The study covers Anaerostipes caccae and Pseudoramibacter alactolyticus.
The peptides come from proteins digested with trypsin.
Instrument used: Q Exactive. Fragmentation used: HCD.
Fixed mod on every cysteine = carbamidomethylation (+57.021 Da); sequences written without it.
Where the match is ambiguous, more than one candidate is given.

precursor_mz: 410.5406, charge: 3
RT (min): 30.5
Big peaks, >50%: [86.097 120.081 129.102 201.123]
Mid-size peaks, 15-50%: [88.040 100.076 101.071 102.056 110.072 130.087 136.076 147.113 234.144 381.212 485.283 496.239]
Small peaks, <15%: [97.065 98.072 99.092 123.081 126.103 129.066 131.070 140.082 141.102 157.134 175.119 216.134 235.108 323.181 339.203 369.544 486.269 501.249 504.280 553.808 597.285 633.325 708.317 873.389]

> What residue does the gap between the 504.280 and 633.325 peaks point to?
Observed 129.045, residue mass 129.043, matched to glutamate (E).

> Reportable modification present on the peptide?
Negative.

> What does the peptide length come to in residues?
A total of 10 residues.

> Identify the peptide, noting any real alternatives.
DLKFETDFSK
ID confidence: 0.99

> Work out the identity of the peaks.
147.11 [y1]; 234.14 [y2]; 381.21 [y3]; 496.24 [y4]; 597.29 [y5]; 873.39 [y7]; 501.25 [y8^2]; 504.28 [b4]; 633.33 [b5]; 129.10 [y1-H2O]; 130.09 [y1-NH3]; 216.13 [y2-H2O]; 708.32 [y6-H2O]; 339.20 [b3-H2O]; 486.27 [b4-H2O]; 88.04 [a1]; 201.12 [a2]; 235.11 [int FS]; 86.10 [immonium L/I]; 102.06 [immonium E]; 120.08 [immonium F]

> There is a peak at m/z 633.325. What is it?
Ion: b5. m/z: 633.325. Corresponds to the first 5 residues (DLKFE), charge 1+.

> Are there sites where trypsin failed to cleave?
1 missed, following K3.

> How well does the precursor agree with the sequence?
Referenced to the computed m/z of 410.5398, the error is +2.0 ppm.

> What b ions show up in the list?
b4 and b5.